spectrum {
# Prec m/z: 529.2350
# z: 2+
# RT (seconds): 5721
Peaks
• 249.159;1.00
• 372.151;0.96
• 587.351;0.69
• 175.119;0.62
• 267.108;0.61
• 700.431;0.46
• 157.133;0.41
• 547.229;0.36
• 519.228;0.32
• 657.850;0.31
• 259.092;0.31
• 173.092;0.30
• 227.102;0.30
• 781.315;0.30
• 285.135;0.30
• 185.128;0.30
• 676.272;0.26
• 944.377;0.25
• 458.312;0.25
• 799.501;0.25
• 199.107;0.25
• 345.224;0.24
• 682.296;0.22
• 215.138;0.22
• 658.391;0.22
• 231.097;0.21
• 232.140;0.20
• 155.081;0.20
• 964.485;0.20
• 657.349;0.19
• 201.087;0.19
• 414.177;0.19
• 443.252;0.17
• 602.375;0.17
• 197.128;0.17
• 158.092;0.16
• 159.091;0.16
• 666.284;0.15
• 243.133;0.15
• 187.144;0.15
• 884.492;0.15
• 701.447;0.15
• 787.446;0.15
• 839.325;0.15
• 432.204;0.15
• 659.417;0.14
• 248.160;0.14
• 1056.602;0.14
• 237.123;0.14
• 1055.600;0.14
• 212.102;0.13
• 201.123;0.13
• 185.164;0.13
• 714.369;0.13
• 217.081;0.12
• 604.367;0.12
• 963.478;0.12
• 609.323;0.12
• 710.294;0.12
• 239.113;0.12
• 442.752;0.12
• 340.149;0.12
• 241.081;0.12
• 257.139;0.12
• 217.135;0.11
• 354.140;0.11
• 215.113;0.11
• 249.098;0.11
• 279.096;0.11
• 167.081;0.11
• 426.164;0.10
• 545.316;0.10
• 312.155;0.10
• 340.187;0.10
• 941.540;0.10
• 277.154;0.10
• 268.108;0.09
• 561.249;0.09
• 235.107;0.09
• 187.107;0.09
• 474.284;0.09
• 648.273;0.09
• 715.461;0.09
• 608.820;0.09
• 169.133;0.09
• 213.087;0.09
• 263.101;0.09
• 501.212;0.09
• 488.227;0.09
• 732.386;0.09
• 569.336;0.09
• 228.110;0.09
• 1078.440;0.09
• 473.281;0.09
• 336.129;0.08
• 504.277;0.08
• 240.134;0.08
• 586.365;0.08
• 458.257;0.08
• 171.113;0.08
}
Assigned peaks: y3 at 372.151 | y5 at 666.284 | y6 at 781.315 | y7 at 944.377 | b2 at 277.154 | y2-H2O at 217.081 | y3-H2O at 354.140 | y4-H2O at 501.212 | y5-H2O at 648.273 | a2 at 249.159
Proposed sequence: IYDFFHES
Certainty: 99%
PTMs: none
Monoisotopic mass: 1056.4553 Da
Explained intensity: 17%
Cleavages seen: 4 of 7
Source protein: UvrABC system protein C (uvrC, Q5LMC7)
Position in protein: 616-623
Protein's organism: Ruegeria pomeroyi
Order not shown by the fragments: H6-S8
Probably co-isolated: ATPELALWR/2 at m/z 528.80, with b2 at 173.092 | y1 at 175.119 | y3 at 474.284 | y4 at 545.316 | y6 at 787.446 | y7 at 884.492

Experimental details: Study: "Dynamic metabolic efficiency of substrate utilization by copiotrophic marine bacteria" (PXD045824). Species listed for the study: Alteromonas macleodii and Ruegeria pomeroyi DSS-3. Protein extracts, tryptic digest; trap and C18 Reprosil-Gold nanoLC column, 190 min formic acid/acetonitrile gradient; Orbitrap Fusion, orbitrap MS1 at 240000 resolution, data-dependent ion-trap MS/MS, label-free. Sample conditions: strain: DSS-3; material: cells; medium: acetate. The proteins underwent trypsin digestion. Instrument = Orbitrap Fusion.